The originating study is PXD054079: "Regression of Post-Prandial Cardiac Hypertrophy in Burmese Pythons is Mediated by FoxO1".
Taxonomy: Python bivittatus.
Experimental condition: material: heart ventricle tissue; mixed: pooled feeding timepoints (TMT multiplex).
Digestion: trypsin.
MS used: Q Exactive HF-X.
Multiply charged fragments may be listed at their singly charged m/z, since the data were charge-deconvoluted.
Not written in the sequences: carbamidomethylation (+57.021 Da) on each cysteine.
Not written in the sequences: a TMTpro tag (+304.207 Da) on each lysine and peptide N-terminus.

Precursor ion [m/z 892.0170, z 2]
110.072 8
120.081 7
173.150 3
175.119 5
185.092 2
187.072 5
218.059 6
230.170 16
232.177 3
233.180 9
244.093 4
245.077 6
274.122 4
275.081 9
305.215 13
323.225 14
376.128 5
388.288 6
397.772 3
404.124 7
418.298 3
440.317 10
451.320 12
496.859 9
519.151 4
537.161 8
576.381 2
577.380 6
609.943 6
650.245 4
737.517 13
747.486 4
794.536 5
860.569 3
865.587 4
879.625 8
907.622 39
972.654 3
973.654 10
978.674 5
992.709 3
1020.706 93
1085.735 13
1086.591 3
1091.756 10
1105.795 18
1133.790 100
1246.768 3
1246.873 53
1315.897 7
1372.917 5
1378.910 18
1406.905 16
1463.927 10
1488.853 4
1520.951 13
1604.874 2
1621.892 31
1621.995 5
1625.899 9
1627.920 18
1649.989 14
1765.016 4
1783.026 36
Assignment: KGLLLLCGGED [almost certain, 99%]
Mods: only the fixed ones
Molecular formula: C66[13C]14H137N15[15N]4O23S
Calculated monoisotopic mass: 1782.0207 Da
Precursor error: -0.7 ppm
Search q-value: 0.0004
Protein match: Annexin (ANXA5, A0A9F2WDH3)
Residues: 310-320
Species: Python bivittatus
Stretches of unproven order: none
Peak assignments: 1133.790 b5, 1020.706 b4, 1246.873 b6, 907.622 b3, 1783.026 prec, 1105.795 a5, 1378.910 a7, 1406.905 b7, 1649.989 b10, 305.215 whole tag, 737.517 b1, 1520.951 b9, 1463.927 b8, 275.081 CGG internal, 537.161 y5, 879.625 a3, 404.124 CGGE internal, 245.077 y2-H2O, 218.059 CG internal, 1621.995 a10, 187.072 GE internal, 794.536 b2, 274.122 LC internal, 650.245 y6, 244.093 GGE internal, 519.151 y5-H2O, 992.709 a4